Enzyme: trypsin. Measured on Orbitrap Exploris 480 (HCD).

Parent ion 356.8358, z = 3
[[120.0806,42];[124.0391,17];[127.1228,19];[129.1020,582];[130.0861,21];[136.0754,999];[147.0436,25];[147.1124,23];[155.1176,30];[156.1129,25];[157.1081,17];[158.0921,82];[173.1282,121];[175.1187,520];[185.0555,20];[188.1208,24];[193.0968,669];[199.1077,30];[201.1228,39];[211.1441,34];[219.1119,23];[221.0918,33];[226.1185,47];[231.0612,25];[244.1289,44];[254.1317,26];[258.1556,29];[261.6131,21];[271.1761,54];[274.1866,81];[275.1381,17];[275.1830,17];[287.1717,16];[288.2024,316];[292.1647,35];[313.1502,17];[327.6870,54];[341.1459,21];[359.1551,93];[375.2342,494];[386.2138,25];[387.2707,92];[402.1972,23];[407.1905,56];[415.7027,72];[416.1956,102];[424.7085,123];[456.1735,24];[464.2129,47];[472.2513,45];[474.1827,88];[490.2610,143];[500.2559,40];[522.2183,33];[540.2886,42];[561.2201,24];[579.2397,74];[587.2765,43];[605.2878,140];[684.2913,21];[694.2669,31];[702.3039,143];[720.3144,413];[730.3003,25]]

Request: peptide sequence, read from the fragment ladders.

For precursor m/z 356.8358 and charge 3+: neutral mass 1067.486 Da.

y ladder, read from the C-terminal end, beginning with water plus a proton (19.018):
y1 175.1187: +156.1009 = R
y2 288.2024: +113.0837 = L/I
y3 375.2342: +87.0318 = S
y4 490.2610: +115.0268 = D
y5 605.2878: +115.0268 = D
y6 720.3144: +115.0266 = D
Last y -> MH+ (whole peptide): 348.18 = a stretch of undetermined residues

Reading from the N-terminal end, the b series starts at a proton (1.007):
b2 221.0918: +220.0845 = maybe G + Y; order not shown
b4 464.2129: +243.1211 = maybe D + K, or R + S; order not shown
b5 579.2397: +115.0268 = D
b6 694.2669: +115.0272 = D
From the final b ion to the whole peptide (MH+ minus water): 356.22 = a stretch of undetermined residues

From b 221.0918, y 720.3144 and the neutral mass: 128.09 = K

From these steps alone: <gap 220.0845>KDDDSLR. L stands for leucine or isoleucine, which have the same mass.

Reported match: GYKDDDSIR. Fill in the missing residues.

Gap 220.0845 -> GY (220.085)
Its calculated mass is 1067.488 Da, and the precursor gives 1067.486.

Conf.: 99%
Peak identities: 175.1187: y1 | 288.2024: y2 | 375.2342: y3 | 188.1208: y3^2+ | 490.2610: y4 | 605.2878: y5 | 720.3144: y6 | 424.7085: y7^2+ | 221.0918: b2 | 464.2129: b4 | 579.2397: b5 | 694.2669: b6 | 157.1081: y1-18 | 158.0921: y1-17 | 271.1761: y2-17 | 472.2513: y4-18 | 587.2765: y5-18 | 702.3039: y6-18 | 415.7027: y7-18^2+ | 416.1956: y7-17^2+ | 193.0968: a2 | 173.1282: int. SI-28 | 201.1228: int. SI | 231.0612: int. DD | 244.1289: int. KD | 292.1647: int. YK | 359.1551: int. KDD | 407.1905: int. YKD | 474.1827: int. KDDD | 522.2183: int. YKDD | 136.0754: immonium Y